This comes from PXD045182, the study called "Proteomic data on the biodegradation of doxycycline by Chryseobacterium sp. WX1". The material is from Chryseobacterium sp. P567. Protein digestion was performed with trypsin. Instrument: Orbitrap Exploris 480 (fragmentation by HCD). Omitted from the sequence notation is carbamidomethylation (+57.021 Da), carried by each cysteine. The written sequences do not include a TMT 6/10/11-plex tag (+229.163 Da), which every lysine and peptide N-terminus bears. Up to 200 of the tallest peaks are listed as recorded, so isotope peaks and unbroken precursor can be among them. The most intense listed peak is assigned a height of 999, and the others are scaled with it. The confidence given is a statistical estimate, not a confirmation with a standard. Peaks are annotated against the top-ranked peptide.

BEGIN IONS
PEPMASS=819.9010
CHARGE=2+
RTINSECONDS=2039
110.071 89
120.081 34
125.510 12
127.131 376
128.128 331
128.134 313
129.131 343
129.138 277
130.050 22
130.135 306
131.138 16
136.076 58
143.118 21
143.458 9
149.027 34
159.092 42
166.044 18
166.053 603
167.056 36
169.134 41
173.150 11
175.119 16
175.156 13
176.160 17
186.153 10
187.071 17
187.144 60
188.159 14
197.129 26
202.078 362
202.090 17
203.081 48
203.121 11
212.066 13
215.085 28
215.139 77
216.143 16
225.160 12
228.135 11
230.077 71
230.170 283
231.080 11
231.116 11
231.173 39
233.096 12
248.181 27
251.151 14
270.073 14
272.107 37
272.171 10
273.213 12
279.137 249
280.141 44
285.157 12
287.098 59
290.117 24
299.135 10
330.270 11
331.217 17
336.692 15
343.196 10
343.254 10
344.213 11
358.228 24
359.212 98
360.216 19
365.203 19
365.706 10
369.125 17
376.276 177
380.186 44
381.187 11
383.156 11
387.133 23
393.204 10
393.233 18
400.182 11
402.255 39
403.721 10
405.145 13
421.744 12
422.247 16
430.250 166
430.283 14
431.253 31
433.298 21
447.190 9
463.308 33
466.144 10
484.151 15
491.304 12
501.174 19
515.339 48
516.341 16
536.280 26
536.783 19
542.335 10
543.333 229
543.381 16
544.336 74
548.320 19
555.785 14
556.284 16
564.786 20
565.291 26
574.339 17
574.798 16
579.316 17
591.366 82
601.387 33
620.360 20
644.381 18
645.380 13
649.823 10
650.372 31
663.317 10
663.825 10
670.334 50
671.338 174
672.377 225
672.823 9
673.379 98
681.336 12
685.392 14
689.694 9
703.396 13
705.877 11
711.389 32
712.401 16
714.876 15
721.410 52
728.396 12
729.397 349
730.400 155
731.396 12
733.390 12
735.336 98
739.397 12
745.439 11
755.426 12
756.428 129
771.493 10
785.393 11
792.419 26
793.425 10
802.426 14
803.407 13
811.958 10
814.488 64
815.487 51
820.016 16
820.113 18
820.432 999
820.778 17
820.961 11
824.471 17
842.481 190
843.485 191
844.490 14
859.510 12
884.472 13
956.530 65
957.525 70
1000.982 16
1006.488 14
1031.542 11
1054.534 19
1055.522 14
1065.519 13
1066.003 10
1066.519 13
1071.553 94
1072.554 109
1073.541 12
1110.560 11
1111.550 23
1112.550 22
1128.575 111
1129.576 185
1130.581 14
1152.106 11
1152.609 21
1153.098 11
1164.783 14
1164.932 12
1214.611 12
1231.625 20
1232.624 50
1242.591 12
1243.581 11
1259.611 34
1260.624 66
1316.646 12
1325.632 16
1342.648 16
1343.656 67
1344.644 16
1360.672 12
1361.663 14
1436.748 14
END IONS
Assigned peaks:
m/z 166.053: y1
m/z 127.131: reporter ion
m/z 729.397: b5
m/z 129.131: reporter ion
m/z 128.128: reporter ion
m/z 128.134: reporter ion
m/z 130.135: reporter ion
m/z 230.170: intact tag
m/z 129.138: reporter ion
m/z 279.137: y2
m/z 543.333: b3
m/z 672.377: b4
m/z 843.485: b6 isotope
m/z 842.481: b6
m/z 430.250: b2
m/z 730.400: b5 isotope
m/z 1128.575: b9
m/z 1072.554: b8 isotope
m/z 359.212: b1
m/z 673.379: b4 isotope
m/z 1071.553: b8
m/z 215.139: y2-CH4SO
m/z 544.336: b3 isotope
m/z 230.077: int. ND
m/z 957.525: b7 isotope
m/z 956.530: b7
m/z 814.488: a6
m/z 287.098: int. NDG
m/z 815.487: a6 isotope
m/z 515.339: a3
m/z 280.141: y2 isotope
m/z 380.186: y3
m/z 402.255: a2
m/z 231.173: intact tag isotope
m/z 272.107: int. GMT-H2O
m/z 167.056: y1 isotope
m/z 1259.611: b10
m/z 711.389: b5-H2O
m/z 431.253: b2 isotope
m/z 215.085: int. MT-H2O
m/z 290.117: int. GMT
m/z 1111.550: b9-NH3
m/z 1112.550: b9-NH3 isotope
m/z 1231.625: a10
m/z 1054.534: b8-NH3
m/z 360.216: b1 isotope
m/z 644.381: a4
m/z 187.071: int. EG
m/z 331.217: a1
m/z 824.471: b6-H2O
m/z 1342.648: b11-H2O
m/z 516.341: a3 isotope
m/z 131.138: reporter ion
m/z 216.143: y2-CH4SO isotope
m/z 844.490: b6 2nd isotope
m/z 645.380: a4 isotope
m/z 405.145: int. DGMT
m/z 1242.591: b10-NH3
m/z 1360.672: b11
m/z 233.096: int. MT
m/z 285.157: int. GIN
m/z 228.135: int. IN
m/z 1110.560: b9-H2O
m/z 381.187: y3 isotope
m/z 400.182: int. GIND
m/z 231.080: int. ND isotope
Shortlist:
1. EAIEGINDGMTLM(+15.99) (near certain, 99%)
Mods: oxidation on M13
Elemental formula: C65[13C]4H116N15[15N]O25S2
Theoretical neutral mass: 1637.7843 Da
Explained intensity: 59%
Backbone bonds with an ion: 12 of 12
Specificity: one end was not made by the enzyme
Stretches of unproven order: none